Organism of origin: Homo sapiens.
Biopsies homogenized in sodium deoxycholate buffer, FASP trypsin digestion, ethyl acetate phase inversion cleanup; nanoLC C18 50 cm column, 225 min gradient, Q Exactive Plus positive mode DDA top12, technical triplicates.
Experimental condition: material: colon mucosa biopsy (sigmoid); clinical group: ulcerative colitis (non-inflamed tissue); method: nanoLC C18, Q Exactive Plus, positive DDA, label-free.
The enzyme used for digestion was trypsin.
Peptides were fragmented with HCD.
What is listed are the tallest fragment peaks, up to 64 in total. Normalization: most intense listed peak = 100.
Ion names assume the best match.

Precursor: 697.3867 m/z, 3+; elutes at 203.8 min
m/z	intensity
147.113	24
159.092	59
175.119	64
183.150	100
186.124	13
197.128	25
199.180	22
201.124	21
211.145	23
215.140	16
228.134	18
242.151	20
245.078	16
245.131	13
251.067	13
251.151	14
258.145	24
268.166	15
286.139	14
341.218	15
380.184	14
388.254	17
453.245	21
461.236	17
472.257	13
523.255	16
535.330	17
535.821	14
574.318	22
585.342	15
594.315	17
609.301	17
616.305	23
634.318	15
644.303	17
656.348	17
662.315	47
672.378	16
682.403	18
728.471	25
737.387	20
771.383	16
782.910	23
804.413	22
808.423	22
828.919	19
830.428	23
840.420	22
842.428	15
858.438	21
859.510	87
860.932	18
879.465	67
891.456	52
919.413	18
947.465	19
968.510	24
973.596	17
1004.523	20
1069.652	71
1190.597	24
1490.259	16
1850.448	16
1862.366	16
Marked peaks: 147.113: y1, 258.145: y2-NH3, 268.166: internal APV, 341.218: internal VQL, 380.184: b7++, 388.254: y3, 472.257: internal IMVQ, 535.330: y9++, 634.318: a6, 644.303: b6-H2O, 662.315: b6, 728.471: y6, 840.420: b8-H2O, 858.438: b8, 859.510: y7, 1069.652: y9
Putative peptide: EGKEFAPVYPIMVQLLQK 0.90
Modified residues: none
Precursor mass error: +4.8 ppm
Intensity explained: 28%
Backbone bonds with an ion: 8 of 17
Source protein: Conserved oligomeric Golgi complex subunit 5 (COG5, Q9UP83)